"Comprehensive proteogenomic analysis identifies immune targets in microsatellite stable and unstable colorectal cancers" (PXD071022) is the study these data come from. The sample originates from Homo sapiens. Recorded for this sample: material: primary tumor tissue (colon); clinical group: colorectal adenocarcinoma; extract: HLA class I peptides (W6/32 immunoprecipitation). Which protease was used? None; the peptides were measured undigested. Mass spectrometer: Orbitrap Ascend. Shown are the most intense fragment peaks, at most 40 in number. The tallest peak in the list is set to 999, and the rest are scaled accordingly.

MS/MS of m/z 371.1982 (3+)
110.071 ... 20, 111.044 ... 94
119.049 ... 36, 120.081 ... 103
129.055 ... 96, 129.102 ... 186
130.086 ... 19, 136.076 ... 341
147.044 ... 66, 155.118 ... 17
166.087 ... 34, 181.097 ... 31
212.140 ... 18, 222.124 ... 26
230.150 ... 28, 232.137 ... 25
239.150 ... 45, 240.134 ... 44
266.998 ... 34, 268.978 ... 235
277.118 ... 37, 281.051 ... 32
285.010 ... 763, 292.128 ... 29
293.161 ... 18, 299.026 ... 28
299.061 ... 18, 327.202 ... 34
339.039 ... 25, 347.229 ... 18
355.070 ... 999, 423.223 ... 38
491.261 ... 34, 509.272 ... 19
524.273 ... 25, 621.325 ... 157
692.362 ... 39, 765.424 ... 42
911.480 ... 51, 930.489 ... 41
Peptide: YQKAPTKEF, 99%
Elemental formula: C52H78N12O15
Calculated mass: 1110.5710 Da
Precursor error: +1.6 ppm
Intensity explained: 22%
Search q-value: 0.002
Species: Homo sapiens
Residues whose order the peaks leave open: Y1-Q2, K7-E8
Peaks accounted for: 120.081 [F immonium]; 136.076 [Y immonium]; 166.087 [y1]; 277.118 [y2-H2O]; 292.128 [b2]; 327.202 [internal PTK]; 423.223 [y3]; 491.261 [b4]; 524.273 [y4]; 621.325 [y5]; 692.362 [y6]